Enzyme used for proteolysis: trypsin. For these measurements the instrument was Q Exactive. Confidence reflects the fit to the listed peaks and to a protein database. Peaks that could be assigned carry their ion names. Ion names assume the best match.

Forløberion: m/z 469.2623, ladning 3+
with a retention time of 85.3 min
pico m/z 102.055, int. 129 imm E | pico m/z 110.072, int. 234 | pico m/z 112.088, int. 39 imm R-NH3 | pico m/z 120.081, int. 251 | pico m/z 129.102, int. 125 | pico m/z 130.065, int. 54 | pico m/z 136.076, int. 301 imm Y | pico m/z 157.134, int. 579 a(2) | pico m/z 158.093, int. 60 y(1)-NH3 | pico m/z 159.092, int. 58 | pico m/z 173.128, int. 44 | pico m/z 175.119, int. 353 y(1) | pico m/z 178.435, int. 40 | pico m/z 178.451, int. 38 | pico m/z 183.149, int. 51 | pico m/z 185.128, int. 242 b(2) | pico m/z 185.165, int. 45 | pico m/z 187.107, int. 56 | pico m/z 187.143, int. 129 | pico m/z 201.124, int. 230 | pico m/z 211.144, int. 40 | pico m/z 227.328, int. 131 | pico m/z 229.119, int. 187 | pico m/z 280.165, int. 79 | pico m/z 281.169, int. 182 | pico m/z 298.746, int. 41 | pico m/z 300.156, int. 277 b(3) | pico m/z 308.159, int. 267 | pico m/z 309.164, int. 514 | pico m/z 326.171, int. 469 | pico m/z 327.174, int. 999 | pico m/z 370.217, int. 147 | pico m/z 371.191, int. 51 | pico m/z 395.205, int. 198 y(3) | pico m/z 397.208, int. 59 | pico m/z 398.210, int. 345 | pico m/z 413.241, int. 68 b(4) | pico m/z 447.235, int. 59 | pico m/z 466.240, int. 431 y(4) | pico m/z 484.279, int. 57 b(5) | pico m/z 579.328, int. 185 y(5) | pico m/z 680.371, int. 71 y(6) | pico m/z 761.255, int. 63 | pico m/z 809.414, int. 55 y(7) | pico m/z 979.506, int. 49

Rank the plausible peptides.
AIDLALETLAGYR
Certainty: firm

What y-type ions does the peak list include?
y1, y3, y4, y5, y6 and y7.

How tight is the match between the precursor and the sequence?
The calculated m/z is 469.2610, so the error is +2.7 ppm.

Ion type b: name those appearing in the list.
b2, b3, b4 and b5.